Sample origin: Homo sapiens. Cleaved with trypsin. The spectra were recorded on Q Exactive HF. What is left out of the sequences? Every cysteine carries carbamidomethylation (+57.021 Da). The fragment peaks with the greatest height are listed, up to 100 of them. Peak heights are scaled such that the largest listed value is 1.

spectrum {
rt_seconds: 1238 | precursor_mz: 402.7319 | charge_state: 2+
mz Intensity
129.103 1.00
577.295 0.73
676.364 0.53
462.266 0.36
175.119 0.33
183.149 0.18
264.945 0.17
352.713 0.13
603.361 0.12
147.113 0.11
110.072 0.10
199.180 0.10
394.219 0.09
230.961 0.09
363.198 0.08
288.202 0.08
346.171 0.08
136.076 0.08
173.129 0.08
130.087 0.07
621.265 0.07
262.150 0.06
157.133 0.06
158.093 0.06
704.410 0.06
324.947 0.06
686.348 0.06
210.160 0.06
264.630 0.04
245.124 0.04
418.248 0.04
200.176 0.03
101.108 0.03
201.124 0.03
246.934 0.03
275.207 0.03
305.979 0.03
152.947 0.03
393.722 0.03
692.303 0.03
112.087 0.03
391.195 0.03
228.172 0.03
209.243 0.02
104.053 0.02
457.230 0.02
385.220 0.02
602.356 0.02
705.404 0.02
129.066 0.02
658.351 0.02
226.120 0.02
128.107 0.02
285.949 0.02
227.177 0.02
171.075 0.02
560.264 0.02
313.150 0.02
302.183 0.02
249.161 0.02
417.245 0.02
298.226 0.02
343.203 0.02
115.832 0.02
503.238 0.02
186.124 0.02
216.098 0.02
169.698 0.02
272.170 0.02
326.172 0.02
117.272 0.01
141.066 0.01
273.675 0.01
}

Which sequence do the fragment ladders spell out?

The precursor has m/z 402.7319 and charge 2+, which gives a neutral mass of 803.449 Da.

Beginning at water plus a proton (19.018), read the y ions from the C-terminus:
y1 175.119: +156.101 = R
y2 262.150: +87.031 = S
y3 363.198: +101.048 = T
y4 462.266: +99.068 = V
y5 577.295: +115.029 = D
y6 676.364: +99.069 = V
From the last y ion up to MH+: 128.09 = K

b ions in order from the N-terminus, measured from a proton (1.007):
b2 228.172: +227.165 = a gap that could be K + V
b3 343.203: +115.031 = D

Sequence matched: KVDVTSR (theoretical mass 803.450 Da).

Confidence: 99%
Identified fragments:
175.119: y1
262.150: y2
363.198: y3
462.266: y4
577.295: y5
676.364: y6
228.172: b2
343.203: b3
158.093: y1-NH3
245.124: y2-NH3
346.171: y3-NH3
560.264: y5-NH3
658.351: y6-H2O
210.160: b2-H2O
326.172: b3-NH3
101.108: a1
200.176: a2
393.722: p-H2O 2+
394.219: p-NH3 2+
173.129: int(VT-CO)
201.124: int(VT)
112.087: immonium R-NH3